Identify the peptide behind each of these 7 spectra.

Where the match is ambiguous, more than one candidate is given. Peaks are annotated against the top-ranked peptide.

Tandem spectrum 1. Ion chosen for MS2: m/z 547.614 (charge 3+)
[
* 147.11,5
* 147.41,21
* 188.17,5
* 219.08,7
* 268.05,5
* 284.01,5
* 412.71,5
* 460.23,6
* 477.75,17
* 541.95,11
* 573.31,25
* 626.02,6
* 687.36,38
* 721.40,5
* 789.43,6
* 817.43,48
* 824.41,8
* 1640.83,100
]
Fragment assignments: y4 460.23 | y5 573.31 | y6 687.36 | y7 824.41 | y7^2 412.71 | b7 817.43 | b8^2 477.75 | a7 789.43 | p-NH3^3 541.95 | p 1640.83
Sequence: RVMTSIEHNIGNNR
Certainty: good, 90%
Modifications: none | Molecular formula: C66H113N25O22S

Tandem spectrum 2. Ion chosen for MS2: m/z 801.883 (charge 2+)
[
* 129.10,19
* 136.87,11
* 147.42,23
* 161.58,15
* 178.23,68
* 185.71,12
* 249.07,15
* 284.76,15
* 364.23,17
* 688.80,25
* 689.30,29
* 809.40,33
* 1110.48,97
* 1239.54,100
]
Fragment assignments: y6 809.40 | y9 1110.48 | y10 1239.54 | y11^2 688.80 | b3 364.23 | y11^2 iso1 689.30
Sequence: LLHEGEDGWVYER
Certainty: good, 90%
Modifications: none | Molecular formula: C72H103N19O23

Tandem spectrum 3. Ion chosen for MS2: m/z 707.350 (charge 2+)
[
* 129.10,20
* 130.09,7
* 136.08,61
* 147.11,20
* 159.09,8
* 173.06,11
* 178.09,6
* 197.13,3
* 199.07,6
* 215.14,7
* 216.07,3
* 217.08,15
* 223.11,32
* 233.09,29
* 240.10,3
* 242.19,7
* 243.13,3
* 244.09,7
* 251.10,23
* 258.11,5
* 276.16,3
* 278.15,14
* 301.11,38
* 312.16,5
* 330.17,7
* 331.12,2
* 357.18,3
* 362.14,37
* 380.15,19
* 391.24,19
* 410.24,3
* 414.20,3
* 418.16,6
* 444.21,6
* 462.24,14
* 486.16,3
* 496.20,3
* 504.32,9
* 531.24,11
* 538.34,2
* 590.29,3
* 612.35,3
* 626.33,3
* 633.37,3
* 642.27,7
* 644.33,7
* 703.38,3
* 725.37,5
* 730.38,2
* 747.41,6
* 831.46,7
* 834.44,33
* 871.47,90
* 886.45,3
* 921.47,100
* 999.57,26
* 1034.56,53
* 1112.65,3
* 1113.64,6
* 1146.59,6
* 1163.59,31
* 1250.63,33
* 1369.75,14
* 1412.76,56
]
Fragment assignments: y1 147.11 | y2 278.15 | y3 391.24 | y4 504.32 | y5 633.37 | y6 747.41 | y7 834.44 | y8 921.47 | y9 1034.56 | y10 1163.59 | y11 1250.63 | b2 251.10 | b3 380.15 | y1-H2O 129.10 | y1-NH3 130.09 | y6-NH3 730.38 | b2-H2O 233.09 | b3-H2O 362.14 | a2 223.11 | SE-H2O internal 199.07 | EL-CO internal 215.14 | SE internal 217.08 | EL internal 243.13 | NE internal 244.09 | SEL-H2O internal 312.16 | SEL internal 330.17 | SNE internal 331.12 | NEL internal 357.18 | SSNE internal 418.16 | SNEL internal 444.21 | immonium Y 136.08
Sequence: YSELSSNELLMK
Certainty: firm, 99%
Modifications: none | Molecular formula: C61H100N14O22S

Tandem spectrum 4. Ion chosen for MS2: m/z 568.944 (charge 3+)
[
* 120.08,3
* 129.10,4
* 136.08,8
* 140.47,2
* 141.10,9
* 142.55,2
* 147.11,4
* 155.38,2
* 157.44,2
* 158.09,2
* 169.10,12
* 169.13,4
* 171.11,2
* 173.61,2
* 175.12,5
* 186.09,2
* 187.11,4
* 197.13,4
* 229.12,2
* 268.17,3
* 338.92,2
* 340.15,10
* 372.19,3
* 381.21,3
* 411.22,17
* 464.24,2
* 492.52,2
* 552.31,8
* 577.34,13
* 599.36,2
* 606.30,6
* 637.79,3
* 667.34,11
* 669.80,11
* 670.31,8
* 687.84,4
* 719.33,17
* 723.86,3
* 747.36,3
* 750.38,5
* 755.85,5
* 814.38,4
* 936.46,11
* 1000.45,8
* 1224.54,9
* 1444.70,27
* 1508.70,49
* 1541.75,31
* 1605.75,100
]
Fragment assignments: y1 175.12 | y4 552.31 | y5 667.34 | y6 814.38 | y7 1000.45 | y9 1224.54 | y10^2 669.80 | y11^2 719.33 | y12 1508.70 | y13 1605.75 | b2 197.13 | b3 268.17 | y1-NH3 158.09 | y6-CH4SO 750.38 | y7-CH4SO 936.46 | y12-CH4SO 1444.70 | y13-CH4SO 1541.75 | b5-NH3 464.24 | a2 169.13 | PA-CO internal 141.10 | PA internal 169.10 | AV internal 171.11 | PAVNSH internal 606.30 | immonium Y 136.08
Sequence: VPAVNSHWM[+15.9949]DTYIR
Certainty: firm, 99%
Modifications: oxidation on M9 | Molecular formula: C76H113N21O22S

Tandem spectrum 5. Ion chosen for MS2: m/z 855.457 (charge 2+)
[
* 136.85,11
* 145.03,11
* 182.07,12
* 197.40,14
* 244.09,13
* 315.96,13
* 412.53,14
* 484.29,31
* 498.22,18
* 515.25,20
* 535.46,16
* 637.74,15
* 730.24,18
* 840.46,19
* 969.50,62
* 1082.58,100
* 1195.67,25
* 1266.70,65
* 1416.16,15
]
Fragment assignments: y4 484.29 | y7 840.46 | y8 969.50 | y9 1082.58 | y10 1195.67 | y11 1266.70 | b5 515.25 | b5-NH3 498.22 | NE internal 244.09
Sequence: LSNEALLEELNHISK
Certainty: good, 90%
Modifications: none | Molecular formula: C74H124N20O26

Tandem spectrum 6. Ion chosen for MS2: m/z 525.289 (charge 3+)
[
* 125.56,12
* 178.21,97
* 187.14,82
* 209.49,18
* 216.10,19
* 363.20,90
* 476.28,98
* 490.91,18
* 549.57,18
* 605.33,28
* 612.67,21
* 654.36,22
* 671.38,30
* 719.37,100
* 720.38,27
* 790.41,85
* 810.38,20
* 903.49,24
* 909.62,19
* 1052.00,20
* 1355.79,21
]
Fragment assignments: y3 363.20 | y4 476.28 | y5 605.33 | y6 719.37 | y7 790.41 | y8 903.49 | b7 671.38 | b7-NH3 654.36 | a2 187.14 | NT internal 216.10
Sequence: TLNTAVALANEITSR
Certainty: good, 90%
Modifications: none | Molecular formula: C66H116N20O24

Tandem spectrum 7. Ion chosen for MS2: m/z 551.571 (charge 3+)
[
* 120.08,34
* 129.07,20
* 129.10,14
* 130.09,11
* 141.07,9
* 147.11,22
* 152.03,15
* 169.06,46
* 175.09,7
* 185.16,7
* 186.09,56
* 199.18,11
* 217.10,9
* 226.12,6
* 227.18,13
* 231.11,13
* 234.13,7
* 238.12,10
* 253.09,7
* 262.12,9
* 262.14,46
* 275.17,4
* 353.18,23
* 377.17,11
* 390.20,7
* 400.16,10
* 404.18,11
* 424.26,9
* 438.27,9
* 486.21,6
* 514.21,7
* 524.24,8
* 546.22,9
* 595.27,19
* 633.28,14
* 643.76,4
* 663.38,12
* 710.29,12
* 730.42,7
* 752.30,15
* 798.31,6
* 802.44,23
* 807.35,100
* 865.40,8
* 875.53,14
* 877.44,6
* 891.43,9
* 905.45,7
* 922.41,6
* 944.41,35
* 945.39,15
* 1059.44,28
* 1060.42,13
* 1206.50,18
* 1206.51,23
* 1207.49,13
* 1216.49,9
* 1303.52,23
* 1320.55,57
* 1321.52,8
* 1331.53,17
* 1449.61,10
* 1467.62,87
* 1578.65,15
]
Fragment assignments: y1 147.11 | y2 262.14 | y3 377.17 | y4 524.24 | y5 595.27 | y6 710.29 | y7 807.35 | y7^2 404.18 | y8 944.41 | y9 1059.44 | y10 1206.50 | y11 1320.55 | y12 1467.62 | b2 186.09 | y1-H2O 129.10 | y1-NH3 130.09 | y11-NH3 1303.52 | y12-H2O 1449.61 | y13-NH3 1578.65 | b2-NH3 169.06 | FN-CO internal 234.13 | DH internal 253.09 | FN internal 262.12 | FDH internal 400.16 | NFDH internal 514.21 | PDAFD internal 546.22 | immonium F 120.08
Sequence: GQFNFDHPDAFDDK
Certainty: firm, 99%
Modifications: none | Molecular formula: C74H97N19O25

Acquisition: The study's record names Spodoptera frugiperda and Trichoplusia ni. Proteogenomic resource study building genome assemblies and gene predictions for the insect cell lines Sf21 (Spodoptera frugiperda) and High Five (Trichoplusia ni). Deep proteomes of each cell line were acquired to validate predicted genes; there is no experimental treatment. Enzyme used for proteolysis: trypsin. Fragment peaks have been charge-reduced to 1+ wherever their charge could be determined.